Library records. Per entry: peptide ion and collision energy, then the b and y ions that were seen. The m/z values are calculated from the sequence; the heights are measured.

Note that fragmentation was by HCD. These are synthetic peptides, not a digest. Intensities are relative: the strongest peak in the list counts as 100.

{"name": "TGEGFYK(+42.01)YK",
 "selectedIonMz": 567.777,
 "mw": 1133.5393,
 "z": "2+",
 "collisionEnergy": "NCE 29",
 "x": [147.113, 159.076, 288.119, 310.176, 322.176, 345.140, 395.710, 480.282, 488.742, 492.209, 643.345, 790.413, 825.378, 847.435, 976.477, 1033.499],
 "RelativeIntensity": [17, 65, 19, 34, 3, 5, 4, 44, 1, 4, 59, 20, 1, 100, 31, 27],
 "annotation": ["y1", "b2", "b3", "y2", "y4²⁺", "b4", "y5²⁺", "y3", "y7²⁺", "b5", "y4", "y5", "b7", "y6", "y7", "y8"]}

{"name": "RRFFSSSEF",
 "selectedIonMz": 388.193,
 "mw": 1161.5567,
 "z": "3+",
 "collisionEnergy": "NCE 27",
 "x": [166.086, 304.177, 347.693, 391.209, 434.725, 499.246, 781.410],
 "RelativeIntensity": [63, 1, 3, 9, 37, 100, 1],
 "annotation": ["y1", "b4²⁺", "b5²⁺", "b6²⁺", "b7²⁺", "b8²⁺", "b6"]}

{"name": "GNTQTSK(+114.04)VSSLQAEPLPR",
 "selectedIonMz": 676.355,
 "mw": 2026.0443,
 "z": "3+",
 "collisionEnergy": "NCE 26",
 "x": [172.072, 175.119, 241.658, 272.172, 273.119, 385.256, 401.178, 405.727, 462.269, 465.736, 482.309, 502.226, 505.785, 549.301, 589.258, 598.835, 609.310, 611.351, 673.339, 682.388, 708.857, 719.904, 763.420, 773.379, 810.447, 813.944, 831.396, 877.973, 878.447, 923.531, 928.497, 930.464, 1010.563, 1017.496, 1097.595, 1104.528, 1196.663, 1217.612],
 "RelativeIntensity": [11, 1, 10, 17, 11, 2, 4, 8, 6, 2, 100, 7, 2, 2, 2, 4, 4, 42, 7, 93, 5, 9, 17, 3, 69, 40, 11, 9, 4, 11, 9, 15, 9, 5, 19, 5, 8, 7],
 "annotation": ["b2", "y1", "y4²⁺", "y2", "b3", "y3", "b4", "y7²⁺", "y8²⁺", "b8²⁺", "y4", "b5", "y9²⁺", "y10²⁺", "b6", "y11²⁺", "b11²⁺", "y5", "b12²⁺", "y6", "b13²⁺", "y12²⁺", "y13²⁺", "b14²⁺", "y7", "y14²⁺", "b7", "y15²⁺", "b16²⁺", "y8", "y16²⁺", "b8", "y9", "b9", "y10", "b10", "y11", "b11"]}

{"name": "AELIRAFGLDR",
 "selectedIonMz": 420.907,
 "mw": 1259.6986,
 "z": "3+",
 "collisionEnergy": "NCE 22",
 "x": [175.119, 201.087, 314.171, 417.733, 460.251, 474.275, 530.817, 595.338],
 "RelativeIntensity": [2, 16, 1, 4, 4, 19, 100, 16],
 "annotation": ["y1", "b2", "b3", "y7²⁺", "y4", "y8²⁺", "y9²⁺", "y10²⁺"]}

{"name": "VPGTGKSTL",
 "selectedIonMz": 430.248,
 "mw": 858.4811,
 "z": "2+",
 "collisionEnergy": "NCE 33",
 "x": [132.102, 197.128, 233.150, 320.182, 380.714, 448.277, 505.298, 606.346, 627.346, 663.367, 760.420],
 "RelativeIntensity": [6, 5, 5, 1, 100, 4, 9, 12, 5, 44, 19],
 "annotation": ["y1", "b2", "y2", "y3", "y8²⁺", "y4", "y5", "y6", "b7", "y7", "y8"]}

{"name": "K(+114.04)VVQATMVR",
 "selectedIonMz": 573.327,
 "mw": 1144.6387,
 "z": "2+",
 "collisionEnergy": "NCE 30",
 "x": [175.119, 274.187, 342.214, 405.228, 441.282, 506.276, 569.341, 577.313, 640.378, 705.371, 804.440, 903.508],
 "RelativeIntensity": [8, 3, 15, 4, 13, 9, 2, 21, 2, 43, 100, 18],
 "annotation": ["y1", "y2", "b2", "y3", "b3", "y4", "b4", "y5", "b5", "y6", "y7", "y8"]}

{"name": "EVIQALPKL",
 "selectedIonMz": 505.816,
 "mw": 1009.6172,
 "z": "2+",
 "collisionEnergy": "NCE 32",
 "x": [132.102, 229.118, 260.197, 335.218, 342.202, 357.250, 391.760, 470.261, 470.334, 541.298, 541.371, 654.382, 669.429, 782.513, 879.530, 881.582],
 "RelativeIntensity": [6, 25, 16, 2, 2, 100, 2, 2, 15, 2, 28, 3, 24, 25, 6, 1],
 "annotation": ["y1", "b2", "y2", "y6²⁺", "b3", "y3", "y7²⁺", "b4", "y4", "b5", "y5", "b6", "y6", "y7", "b8", "y8"]}

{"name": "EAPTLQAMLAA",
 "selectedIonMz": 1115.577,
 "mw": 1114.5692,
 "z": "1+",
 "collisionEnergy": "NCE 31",
 "x": [201.087, 476.254, 512.271, 640.330, 711.367, 842.408, 955.492, 1026.529],
 "RelativeIntensity": [17, 59, 52, 57, 97, 100, 55, 22],
 "annotation": ["b2", "y5", "b5", "b6", "b7", "b8", "b9", "b10"]}

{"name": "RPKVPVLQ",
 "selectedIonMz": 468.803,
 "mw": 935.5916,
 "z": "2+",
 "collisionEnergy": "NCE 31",
 "x": [147.076, 254.161, 260.160, 289.692, 339.227, 395.769, 456.282, 481.325, 578.377, 677.446, 790.530],
 "RelativeIntensity": [100, 5, 56, 19, 25, 19, 13, 36, 2, 74, 61],
 "annotation": ["y1", "b2", "y2", "b5²⁺", "b6²⁺", "b7²⁺", "y4", "b4", "b5", "b6", "b7"]}